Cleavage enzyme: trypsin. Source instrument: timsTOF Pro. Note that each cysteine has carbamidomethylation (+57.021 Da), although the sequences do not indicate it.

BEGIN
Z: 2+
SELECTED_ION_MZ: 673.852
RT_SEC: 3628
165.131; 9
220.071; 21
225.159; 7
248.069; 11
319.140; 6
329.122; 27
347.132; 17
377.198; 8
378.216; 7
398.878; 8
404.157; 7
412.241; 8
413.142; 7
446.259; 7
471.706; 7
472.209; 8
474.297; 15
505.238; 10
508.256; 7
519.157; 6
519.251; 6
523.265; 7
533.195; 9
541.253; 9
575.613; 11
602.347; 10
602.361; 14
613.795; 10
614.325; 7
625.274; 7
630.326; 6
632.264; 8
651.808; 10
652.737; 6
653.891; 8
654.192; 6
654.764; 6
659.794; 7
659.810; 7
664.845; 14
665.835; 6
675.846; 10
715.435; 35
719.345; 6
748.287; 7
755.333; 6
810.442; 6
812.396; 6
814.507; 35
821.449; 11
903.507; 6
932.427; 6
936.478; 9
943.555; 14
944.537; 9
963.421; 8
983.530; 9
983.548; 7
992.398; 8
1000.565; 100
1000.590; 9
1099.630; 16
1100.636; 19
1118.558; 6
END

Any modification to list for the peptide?
No, there is none to report.

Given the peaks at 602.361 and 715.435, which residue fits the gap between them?
The spacing of 113.074 matches leucine or isoleucine (L/I), whose residue mass is 113.084.

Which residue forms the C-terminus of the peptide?
R, that is, arginine.

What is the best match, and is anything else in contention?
{"CSVGEVLQSVLR": "high, 99%"}

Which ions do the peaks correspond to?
{"y7": 814.507, "y6": 715.435, "b3-H2O": 329.122, "a2": 220.071, "y10 M+1": 1100.636, "b3": 347.132, "y10": 1099.630, "y4": 474.297, "y5": 602.361, "y8": 943.555, "parent-H2O²⁺": 664.845, "b2": 248.069, "b5": 533.195, "y9": 1000.590, "b6": 632.264, "b4": 404.157, "y9-NH3": 983.548, "a3": 319.140}

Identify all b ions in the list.
b2, b3, b4, b5 and b6.

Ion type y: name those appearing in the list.
y4, y5, y6, y7, y8, y9 and y10.

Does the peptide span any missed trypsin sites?
Count: 0.